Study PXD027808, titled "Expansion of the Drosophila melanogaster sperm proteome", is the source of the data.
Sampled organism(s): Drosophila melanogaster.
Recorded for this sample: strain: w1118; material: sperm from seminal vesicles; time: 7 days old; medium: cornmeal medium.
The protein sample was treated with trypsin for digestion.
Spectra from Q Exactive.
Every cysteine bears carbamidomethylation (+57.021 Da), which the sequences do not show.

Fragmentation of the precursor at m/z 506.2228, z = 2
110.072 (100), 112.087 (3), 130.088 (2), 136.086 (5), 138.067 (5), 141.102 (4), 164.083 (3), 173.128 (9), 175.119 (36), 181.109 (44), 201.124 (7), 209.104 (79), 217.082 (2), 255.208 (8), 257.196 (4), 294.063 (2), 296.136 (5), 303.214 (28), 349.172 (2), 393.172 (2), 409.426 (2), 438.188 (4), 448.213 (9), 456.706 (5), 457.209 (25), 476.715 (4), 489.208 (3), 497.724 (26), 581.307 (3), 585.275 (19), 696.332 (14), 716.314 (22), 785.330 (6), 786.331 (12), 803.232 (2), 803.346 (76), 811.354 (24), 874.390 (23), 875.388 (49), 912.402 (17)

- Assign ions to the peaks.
  - y1 +R, 175.119
- y4 +TGD, 448.213
- y5 +H, 585.275
- y6 +M, 716.314
- y7 +S, 803.346
- y8 +A, 874.390
- b2 +HA, 209.104
- b3 +S, 296.136
- y7-18, 785.330
- y7-18^2, 393.172
- a2, 181.109
- imm(H), 110.072
- imm(R-17), 112.087

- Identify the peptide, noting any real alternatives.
  HASMHTGDR
Match confidence: almost certain, 99%

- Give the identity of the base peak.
  Ion imm(H) is the peak at m/z 110.072: the immonium ion of histidine.